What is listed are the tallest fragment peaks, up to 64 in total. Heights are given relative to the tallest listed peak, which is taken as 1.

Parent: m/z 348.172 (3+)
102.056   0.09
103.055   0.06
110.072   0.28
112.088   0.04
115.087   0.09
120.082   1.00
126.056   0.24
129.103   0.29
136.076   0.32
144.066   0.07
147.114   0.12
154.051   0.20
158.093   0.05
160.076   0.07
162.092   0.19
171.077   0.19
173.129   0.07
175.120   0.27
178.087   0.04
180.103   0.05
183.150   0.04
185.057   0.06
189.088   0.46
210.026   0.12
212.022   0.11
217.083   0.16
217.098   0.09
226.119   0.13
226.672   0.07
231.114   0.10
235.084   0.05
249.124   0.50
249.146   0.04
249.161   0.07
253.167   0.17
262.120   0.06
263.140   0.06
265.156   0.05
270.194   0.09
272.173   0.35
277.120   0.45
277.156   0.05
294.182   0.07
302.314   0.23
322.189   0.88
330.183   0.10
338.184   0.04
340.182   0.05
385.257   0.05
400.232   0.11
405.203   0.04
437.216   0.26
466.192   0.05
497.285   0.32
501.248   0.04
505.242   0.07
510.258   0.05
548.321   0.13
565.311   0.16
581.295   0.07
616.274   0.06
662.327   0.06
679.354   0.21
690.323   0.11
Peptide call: SEFNKDFR
Reliability: 99%
PTMs: none
Calculated mass: 1041.4880 Da
Matched intensity: 37%
Cleavages seen: 6 of 7
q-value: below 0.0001
Taxon: Bos taurus
Precursor neutral mass: 1041.494 Da
Order not fixed by the main ion series: S1-E2
Explained peaks:
175.120  y_1
322.189  y_2
437.216  y_3
565.311  y_4
679.354  y_5
340.182  y_5 2+
217.083  b_2
158.093  y_1-NH3
662.327  y_5-NH3
405.203  y_6-NH3 2+
189.088  a_2
505.242  int. FNKD
102.056  Imm-E
112.088  Imm-R-NH3
120.082  Imm-F

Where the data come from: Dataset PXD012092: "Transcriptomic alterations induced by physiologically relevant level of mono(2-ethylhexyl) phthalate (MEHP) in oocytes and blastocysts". The sample was taken from Bos taurus. Pooled oocytes lysed in 8 M urea, reduced, alkylated, trypsin digested, desalted on Oasis HLB; nanoAcquity UPLC with a T3 HSS C18 column and a 155 min gradient; Q Exactive HF, DDA Top20. Conditions of this sample: material: in vitro matured oocytes (pool of 200). Protein digestion was performed with trypsin.